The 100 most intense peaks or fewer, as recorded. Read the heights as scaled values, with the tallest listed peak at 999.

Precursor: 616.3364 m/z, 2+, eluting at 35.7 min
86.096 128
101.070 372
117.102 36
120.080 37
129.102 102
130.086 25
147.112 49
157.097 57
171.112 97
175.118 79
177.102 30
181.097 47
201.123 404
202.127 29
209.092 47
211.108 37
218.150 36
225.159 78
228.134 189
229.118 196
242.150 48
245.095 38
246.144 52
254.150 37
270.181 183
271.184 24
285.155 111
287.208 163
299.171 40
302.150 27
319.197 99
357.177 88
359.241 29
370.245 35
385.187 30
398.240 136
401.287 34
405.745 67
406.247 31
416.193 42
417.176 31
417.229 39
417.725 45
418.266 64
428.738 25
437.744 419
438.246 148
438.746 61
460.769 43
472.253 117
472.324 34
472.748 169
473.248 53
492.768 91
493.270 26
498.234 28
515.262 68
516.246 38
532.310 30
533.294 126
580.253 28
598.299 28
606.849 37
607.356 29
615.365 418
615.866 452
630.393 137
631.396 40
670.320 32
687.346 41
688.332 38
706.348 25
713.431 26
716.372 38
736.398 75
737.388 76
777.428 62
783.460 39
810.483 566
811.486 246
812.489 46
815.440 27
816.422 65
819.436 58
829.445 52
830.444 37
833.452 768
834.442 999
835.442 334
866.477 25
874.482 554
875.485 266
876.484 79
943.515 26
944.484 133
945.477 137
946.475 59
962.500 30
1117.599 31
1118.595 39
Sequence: LGVQPGFN[Deamidated]VTAK (confidence 0.98)
Mods: deamidation on N8
Chemical formula: C56H90N14O17
Calculated monoisotopic mass: 1230.6608 Da
Matched intensity: 38%
Bond coverage: 10 of 11
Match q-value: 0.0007
Precursor neutral mass: 1230.658 Da
Identified fragments:
86.096 → immonium L/I
101.070 → immonium Q
120.080 → immonium F
129.102 → y1-H2O
130.086 → y1-NH3
147.112 → y1
171.112 → b2
201.123 → y2-NH3
202.127 → y2-NH3 M+1
218.150 → y2
270.181 → b3
271.184 → b3 M+1
285.155 → internal-GVQ
302.150 → internal-PGF
319.197 → y3
370.245 → a4
398.240 → b4
417.176 → internal-PGFN[Deamidated]
417.725 → y8^2+
418.266 → y4
472.748 → y9-H2O^2+
473.248 → y9-H2O^2+ M+1
516.246 → internal-PGFN[Deamidated]V
533.294 → y5
737.388 → y7
816.422 → y8-H2O
834.442 → y8
835.442 → y8 M+1
944.484 → y9-H2O
945.477 → y9-NH3
946.475 → y9-NH3 M+1
962.500 → y9
1118.595 → y11

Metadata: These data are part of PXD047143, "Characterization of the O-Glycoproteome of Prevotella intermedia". Species sampled: Prevotella intermedia ATCC 25611 = DSM 20706. The sample: strain: ATCC 25611. Protease used: trypsin. Acquired on Orbitrap Fusion Lumos.